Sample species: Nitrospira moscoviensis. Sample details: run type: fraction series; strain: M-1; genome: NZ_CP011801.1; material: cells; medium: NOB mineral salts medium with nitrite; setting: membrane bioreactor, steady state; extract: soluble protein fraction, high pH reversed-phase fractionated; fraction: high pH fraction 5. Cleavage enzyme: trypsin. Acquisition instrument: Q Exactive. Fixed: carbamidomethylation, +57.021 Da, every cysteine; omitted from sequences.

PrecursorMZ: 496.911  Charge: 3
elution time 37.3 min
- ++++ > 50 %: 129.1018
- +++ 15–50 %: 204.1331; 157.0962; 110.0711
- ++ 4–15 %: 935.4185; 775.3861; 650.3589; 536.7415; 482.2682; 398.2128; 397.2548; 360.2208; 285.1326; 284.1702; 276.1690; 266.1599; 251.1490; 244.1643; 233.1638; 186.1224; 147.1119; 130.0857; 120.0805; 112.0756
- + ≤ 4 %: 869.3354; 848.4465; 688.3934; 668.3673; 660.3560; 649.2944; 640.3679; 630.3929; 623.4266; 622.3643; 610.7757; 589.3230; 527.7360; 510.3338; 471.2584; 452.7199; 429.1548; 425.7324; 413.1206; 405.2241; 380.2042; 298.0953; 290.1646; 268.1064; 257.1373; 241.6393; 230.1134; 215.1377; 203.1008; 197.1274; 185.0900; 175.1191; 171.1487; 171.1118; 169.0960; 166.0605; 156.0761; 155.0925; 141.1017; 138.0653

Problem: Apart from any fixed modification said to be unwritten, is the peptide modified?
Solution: None to report.

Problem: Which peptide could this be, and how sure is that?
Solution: GVLFHCDATQGVGK (confidence 0.99)

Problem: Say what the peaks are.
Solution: 129.1018 (a2+), 110.0711 (imm. H), 204.1331 (y2+), 157.0962 (b2+), 536.7415 (y10++), 285.1326 (internal FH), 147.1119 (y1+), 120.0805 (imm. F), 360.2208 (y4+), 935.4185 (y9+), 398.2128 (internal LFH), 130.0857 (y1-NH3+), 186.1224 (y2-H2O+), 775.3861 (y8+), 527.7360 (y10-H2O++), 298.0953 (internal HC), 589.3230 (y6+), 257.1373 (internal FH-CO), 471.2584 (y5-NH3+), 413.1206 (internal HCD), 660.3560 (y7+), 230.1134 (internal TQ)

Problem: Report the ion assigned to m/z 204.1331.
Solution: The ion observed at m/z 204.1331 is y2+. It represents the last 2 residues (GK), charge 1+.

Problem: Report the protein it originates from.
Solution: Cysteine desulfurase IscS (iscS, A0A0K2GIC1), residues 173 to 186.